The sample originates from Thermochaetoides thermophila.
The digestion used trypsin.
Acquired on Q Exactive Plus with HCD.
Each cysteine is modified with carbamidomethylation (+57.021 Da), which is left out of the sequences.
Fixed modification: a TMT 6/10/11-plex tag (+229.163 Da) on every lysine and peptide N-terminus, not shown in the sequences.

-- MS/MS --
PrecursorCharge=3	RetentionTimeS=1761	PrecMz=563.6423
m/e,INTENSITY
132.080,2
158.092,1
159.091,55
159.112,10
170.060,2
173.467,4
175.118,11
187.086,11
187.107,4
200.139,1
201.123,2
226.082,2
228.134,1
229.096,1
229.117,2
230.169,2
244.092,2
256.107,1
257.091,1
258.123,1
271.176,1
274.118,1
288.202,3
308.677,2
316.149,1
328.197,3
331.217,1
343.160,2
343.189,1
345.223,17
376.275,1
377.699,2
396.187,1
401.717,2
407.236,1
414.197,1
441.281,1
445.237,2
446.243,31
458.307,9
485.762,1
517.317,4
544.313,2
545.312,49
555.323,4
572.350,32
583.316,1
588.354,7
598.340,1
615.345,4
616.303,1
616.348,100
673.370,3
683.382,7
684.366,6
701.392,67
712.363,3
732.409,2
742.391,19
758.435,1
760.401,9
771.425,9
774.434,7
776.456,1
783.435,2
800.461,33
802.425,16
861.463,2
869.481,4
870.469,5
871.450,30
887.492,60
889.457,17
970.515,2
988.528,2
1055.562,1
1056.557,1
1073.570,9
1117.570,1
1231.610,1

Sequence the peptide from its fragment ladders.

Neutral precursor mass: 1687.905 Da, from m/z 563.6423 at charge 3+.

y series | from C-terminus | start H2O + H+ (19.018):
y1 175.118: +156.100 = R
y2 288.202: +113.084 = L/I
y3 345.223: +57.021 = G
y4 458.307: +113.084 = L/I
y5 572.350: +114.043 = N
y6 701.392: +129.042 = E
y7 800.461: +99.069 = V
y8 887.492: +87.031 = S
y9 1073.570: +186.078 = W
Last y ion to whole peptide (MH+): 615.34 = a gap, left open

b-ion ladder, read starting at the N-terminus, from a single proton (1.007):
b1 331.217: +330.210 = T with the terminal +229.16
b2 446.243: +115.026 = D
b3 545.312: +99.069 = V
b4 616.348: +71.036 = A
b5 802.425: +186.077 = W
b6 889.457: +87.032 = S
b7 988.528: +99.071 = V
b8 1117.570: +129.042 = E
b9 1231.610: +114.040 = N

Peptide matched to the spectrum: TDVAWSVENLGIR, computed mass 1687.910 Da. Note that the steps do not separate L from I.

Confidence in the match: 99%
Fragment assignments: 158.09 y1-NH3+; 159.09 Imm-W; 159.11 int SV-CO; 175.12 y1+; 187.11 int SV; 200.14 int NL-CO; 201.12 int VE-CO; 226.08 int EN-H2O; 228.13 int NL; 229.12 int VE; 230.17 whole tag; 244.09 int EN; 256.11 int WS-H2O; 258.12 int AW; 271.18 y2-NH3+; 274.12 int WS; 288.20 y2+; 316.15 int SVE; 328.20 y3-NH3+; 331.22 b1+; 343.16 int VEN; 345.22 y3+; 414.20 int ENLG; 441.28 y4-NH3+; 446.24 b2+; 458.31 y4+; 517.32 a3+; 545.31 b3+; 555.32 y5-NH3+; 572.35 y5+; 588.35 a4+; 598.34 b4-H2O+; 616.35 b4+; 683.38 y6-H2O+; 684.37 y6-NH3+; 701.39 y6+; 774.43 a5+; 783.44 y7-NH3+; 800.46 y7+; 802.43 b5+; 861.46 a6+; 869.48 y8-H2O+; 870.47 y8-NH3+; 871.45 b6-H2O+; 887.49 y8+; 889.46 b6+; 970.52 b7-H2O+; 988.53 b7+; 1055.56 y9-H2O+; 1056.56 y9-H2O+ 13C; 1073.57 y9+; 1117.57 b8+; 1231.61 b9+